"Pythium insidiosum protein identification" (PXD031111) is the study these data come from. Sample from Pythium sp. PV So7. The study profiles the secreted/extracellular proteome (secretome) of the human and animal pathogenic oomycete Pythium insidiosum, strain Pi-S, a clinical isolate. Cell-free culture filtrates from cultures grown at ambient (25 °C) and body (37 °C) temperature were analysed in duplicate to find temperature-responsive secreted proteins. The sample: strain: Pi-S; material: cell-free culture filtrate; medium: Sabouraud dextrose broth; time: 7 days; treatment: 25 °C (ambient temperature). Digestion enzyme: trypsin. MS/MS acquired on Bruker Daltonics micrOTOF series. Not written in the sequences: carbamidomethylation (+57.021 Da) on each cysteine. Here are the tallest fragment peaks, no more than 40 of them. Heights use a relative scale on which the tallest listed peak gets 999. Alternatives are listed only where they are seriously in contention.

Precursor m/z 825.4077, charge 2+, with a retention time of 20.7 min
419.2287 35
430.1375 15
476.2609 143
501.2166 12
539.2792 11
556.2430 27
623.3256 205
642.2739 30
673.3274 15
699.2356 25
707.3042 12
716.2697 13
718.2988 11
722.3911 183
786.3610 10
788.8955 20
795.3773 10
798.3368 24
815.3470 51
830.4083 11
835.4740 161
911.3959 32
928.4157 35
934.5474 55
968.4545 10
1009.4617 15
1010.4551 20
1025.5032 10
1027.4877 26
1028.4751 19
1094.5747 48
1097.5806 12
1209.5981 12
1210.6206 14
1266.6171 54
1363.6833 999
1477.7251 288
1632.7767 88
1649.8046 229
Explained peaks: no ion series assigned
Likeliest peptide: none found